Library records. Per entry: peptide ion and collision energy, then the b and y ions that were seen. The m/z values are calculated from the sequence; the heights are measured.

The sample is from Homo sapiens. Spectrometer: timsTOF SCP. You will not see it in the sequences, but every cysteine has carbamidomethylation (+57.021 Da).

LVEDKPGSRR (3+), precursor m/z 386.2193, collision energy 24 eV
286.667;64 "y5^2"
350.714;99 "y6^2"
408.228;48 "y7^2"
472.749;100 "y8^2"
475.274;53 "y4"
522.283;91 "y9^2"
572.326;64 "y5"

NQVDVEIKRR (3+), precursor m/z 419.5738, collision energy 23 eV
243.109;41 "b2"
286.703;35 "y4^2"
331.220;38 "y2"
351.224;37 "y5^2"
400.759;74 "y6^2"
458.272;36 "y7^2"
507.806;100 "y8^2"
571.836;41 "y9^2"
572.399;41 "y4"
800.510;29 "y6"
915.537;14 "y7"

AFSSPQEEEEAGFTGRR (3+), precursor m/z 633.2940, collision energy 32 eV
306.145;61 "b3"
388.242;46 "y3"
393.177;19 "b4"
447.233;59 "y8^2"
490.230;31 "b5"
511.754;78 "y9^2"
576.276;58 "y10^2"
640.797;100 "y11^2"
693.379;25 "y6"
704.826;62 "y12^2"
753.353;73 "y13^2"
796.869;86 "y14^2"
840.385;70 "y15^2"
862.382;70 "b16^2"
893.459;55 "y8"
913.919;64 "y16^2"

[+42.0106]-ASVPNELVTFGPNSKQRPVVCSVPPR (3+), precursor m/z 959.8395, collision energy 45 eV
468.293;82 "y4"
555.325;69 "y5"
755.420;100 "y13^2"
814.424;56 "y7"
1162.097;62 "b21^2"

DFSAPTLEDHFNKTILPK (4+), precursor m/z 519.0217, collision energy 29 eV
244.166;54 "y2"
263.103;100 "b2"
350.135;37 "b3"
357.250;76 "y3"
407.263;74 "y7^2"
470.334;41 "y4"
518.225;56 "b5"
549.327;56 "y9^2"
571.381;43 "y5"
606.840;38 "y10^2"
699.476;32 "y6"
778.428;39 "y13^2"
813.519;8 "y7"
915.457;19 "b16^2"

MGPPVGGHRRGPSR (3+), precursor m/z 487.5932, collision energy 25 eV
286.122;14 "b3"
416.225;11 "y4"
433.247;26 "y7^2"
482.243;48 "b5"
539.802;6 "y10^2"
572.326;43 "y5"
588.329;100 "y11^2"
636.855;49 "y12^2"
643.830;41 "b13^2"
665.366;35 "y13^2"
733.345;29 "b8"

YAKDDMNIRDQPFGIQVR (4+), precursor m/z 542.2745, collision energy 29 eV
235.108;93 "b2"
478.230;53 "b4"
515.330;20 "y4"
572.352;70 "y5"
593.257;9 "b5"
675.809;100 "b11^2"
816.473;41 "y7"

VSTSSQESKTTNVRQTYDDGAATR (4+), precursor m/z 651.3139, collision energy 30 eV
276.167;77 "y2"
475.262;70 "y5"
549.247;68 "y10^2"
590.289;59 "y6"
627.297;13 "y11^2"
705.316;48 "y7"
834.900;71 "y15^2"
898.948;74 "y16^2"
942.464;100 "y17^2"
1006.980;63 "b18^2"
1006.985;49 "y18^2"

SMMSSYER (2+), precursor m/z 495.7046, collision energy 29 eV
219.080;9 "b2"
304.162;24 "y2"
350.120;27 "b3"
467.225;26 "y3"
554.257;40 "y4"
641.289;100 "y5"
772.329;59 "y6"
903.370;8 "y7"

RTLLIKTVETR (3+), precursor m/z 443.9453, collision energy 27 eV
276.167;25 "y2"
367.214;32 "y6^2"
371.240;41 "b3"
405.209;23 "y3"
413.779;41 "b7^2"
423.756;30 "y7^2"
484.324;100 "b4"
504.278;28 "y4"
578.358;25 "b10^2"
597.408;62 "b5"
605.325;73 "y5"
725.503;12 "b6"
733.420;31 "y6"
846.504;9 "y7"
959.588;12 "y8"

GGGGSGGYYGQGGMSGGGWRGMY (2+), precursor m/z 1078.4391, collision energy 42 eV
313.122;63 "y2"
373.147;100 "b6"
430.168;47 "b7"
526.244;61 "y4"
593.231;42 "b8"
712.324;90 "y5"
756.295;70 "b9"
769.345;91 "y6"
813.316;49 "b10"
826.366;58 "y7"
883.388;38 "y8"
941.375;47 "b11"
970.420;38 "y9"
998.396;53 "b12"
1055.418;11 "b13"
1101.460;32 "y10"
1158.482;25 "y11"
1215.503;42 "y12"

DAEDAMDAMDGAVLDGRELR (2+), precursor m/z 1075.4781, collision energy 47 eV
288.203;69 "y2"
316.114;95 "b3"
417.246;53 "y3"
431.141;75 "b4"
502.178;10 "b5"
573.347;42 "y4"
630.368;100 "y5"
633.218;33 "b6"
745.395;25 "y6"
748.245;49 "b7"
1085.606;34 "y10"
1122.371;22 "b11"

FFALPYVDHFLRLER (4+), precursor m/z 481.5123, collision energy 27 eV
295.144;19 "b2"
366.181;32 "b3"
485.783;52 "y7^2"
543.296;75 "y8^2"
592.830;36 "y9^2"
674.362;47 "y10^2"
722.888;100 "y11^2"
970.558;23 "y7"

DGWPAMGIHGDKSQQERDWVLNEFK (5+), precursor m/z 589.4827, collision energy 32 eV
294.181;100 "y2"
359.135;26 "b3"
423.224;49 "y3"
537.267;34 "y4"
650.351;48 "y5"
668.338;41 "y10^2"
732.367;45 "y11^2"
935.499;12 "y7"
989.984;37 "y16^2"